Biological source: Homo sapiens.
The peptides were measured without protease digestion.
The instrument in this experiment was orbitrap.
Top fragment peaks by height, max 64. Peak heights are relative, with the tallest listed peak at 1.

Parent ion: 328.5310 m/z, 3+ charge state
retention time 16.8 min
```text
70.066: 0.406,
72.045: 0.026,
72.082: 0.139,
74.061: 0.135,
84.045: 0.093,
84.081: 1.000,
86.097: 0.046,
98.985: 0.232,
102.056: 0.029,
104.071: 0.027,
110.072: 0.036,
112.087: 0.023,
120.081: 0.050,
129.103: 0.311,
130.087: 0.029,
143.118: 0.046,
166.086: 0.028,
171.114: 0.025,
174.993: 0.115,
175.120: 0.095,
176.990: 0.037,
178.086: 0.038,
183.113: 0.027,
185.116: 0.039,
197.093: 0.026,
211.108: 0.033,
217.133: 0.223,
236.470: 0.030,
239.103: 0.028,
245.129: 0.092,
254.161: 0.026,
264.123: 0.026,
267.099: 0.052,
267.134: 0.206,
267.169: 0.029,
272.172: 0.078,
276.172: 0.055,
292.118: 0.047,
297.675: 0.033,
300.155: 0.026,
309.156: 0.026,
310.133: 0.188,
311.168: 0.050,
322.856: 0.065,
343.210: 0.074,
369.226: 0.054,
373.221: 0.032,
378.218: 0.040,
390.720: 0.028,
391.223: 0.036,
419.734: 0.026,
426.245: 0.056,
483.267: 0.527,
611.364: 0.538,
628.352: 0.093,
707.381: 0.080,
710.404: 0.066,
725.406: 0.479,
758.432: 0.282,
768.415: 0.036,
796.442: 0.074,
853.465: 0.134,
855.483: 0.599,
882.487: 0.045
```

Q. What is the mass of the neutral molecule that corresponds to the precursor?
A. 982.571 Da, the result of (m/z minus 1.00728) times 3.

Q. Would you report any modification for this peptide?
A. No, none to report.

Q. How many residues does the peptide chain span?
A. It has 9 residues.

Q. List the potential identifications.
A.
  KPFKGGPPR 99%

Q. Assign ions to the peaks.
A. 175.120 (y(1)), 272.172 (y(2)), 369.226 (y(3)), 185.116 (y(3) 2+), 426.245 (y(4)), 483.267 (y(5)), 611.364 (y(6)), 758.432 (y(7)), 855.483 (y(8)), 373.221 (b(3)), 254.161 (y(2)-H2O), 297.675 (y(6)-NH3 2+), 419.734 (y(8)-NH3 2+), 322.856 (p-NH3 3+), 309.156 (internal GGPP), 70.066 (immonium P), 84.081 (immonium K-NH3), 112.087 (immonium R-NH3), 120.081 (immonium F)

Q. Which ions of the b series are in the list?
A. b3.

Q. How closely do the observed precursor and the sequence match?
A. Computed m/z 328.5310, giving -0.1 ppm error.

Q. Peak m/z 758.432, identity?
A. Identity of m/z 758.432: y(7) - the last 7 residues (FKGGPPR), charge 1+.